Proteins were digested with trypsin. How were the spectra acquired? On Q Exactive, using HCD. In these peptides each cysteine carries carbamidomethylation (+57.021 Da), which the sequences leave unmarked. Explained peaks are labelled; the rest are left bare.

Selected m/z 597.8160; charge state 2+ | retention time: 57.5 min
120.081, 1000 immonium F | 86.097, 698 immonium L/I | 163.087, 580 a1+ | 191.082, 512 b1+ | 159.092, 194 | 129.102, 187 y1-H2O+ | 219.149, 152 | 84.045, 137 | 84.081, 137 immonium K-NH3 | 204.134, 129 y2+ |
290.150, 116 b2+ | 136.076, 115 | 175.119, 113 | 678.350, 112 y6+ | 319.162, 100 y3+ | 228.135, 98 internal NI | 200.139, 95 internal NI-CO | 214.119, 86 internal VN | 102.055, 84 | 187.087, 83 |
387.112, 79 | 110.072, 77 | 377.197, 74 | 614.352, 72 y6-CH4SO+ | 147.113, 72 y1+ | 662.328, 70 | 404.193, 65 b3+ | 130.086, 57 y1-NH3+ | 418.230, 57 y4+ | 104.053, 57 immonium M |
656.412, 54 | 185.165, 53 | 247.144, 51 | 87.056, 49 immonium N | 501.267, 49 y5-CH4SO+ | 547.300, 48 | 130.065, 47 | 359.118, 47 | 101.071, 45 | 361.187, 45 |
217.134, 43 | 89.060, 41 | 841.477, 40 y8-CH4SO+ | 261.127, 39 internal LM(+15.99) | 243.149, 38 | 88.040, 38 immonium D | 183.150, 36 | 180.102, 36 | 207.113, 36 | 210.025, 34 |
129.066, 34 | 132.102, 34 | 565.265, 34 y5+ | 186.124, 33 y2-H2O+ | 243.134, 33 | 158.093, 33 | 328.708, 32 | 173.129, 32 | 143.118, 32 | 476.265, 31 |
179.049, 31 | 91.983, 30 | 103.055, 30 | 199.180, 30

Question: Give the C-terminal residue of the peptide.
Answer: Lysine (K).

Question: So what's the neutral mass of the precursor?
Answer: Evaluating 2 × (m/z − 1.00728) gives 1193.617 Da.

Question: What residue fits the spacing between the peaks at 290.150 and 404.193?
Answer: A residue mass of 114.043, that of asparagine (N), matches the observed gap of 114.043.

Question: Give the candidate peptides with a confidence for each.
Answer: (+43.01)-FVNILM(+15.99)VDGK
Confidence: good

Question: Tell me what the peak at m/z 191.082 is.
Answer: The peak at m/z 191.082 is b1+: the first residue (F), charge 1+.

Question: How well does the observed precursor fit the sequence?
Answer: With a calculated m/z of 597.8130, the error comes to +5.0 ppm.

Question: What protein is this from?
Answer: Small ribosomal subunit protein uS7 (rpsG, A0A191W129), residues 26 to 35.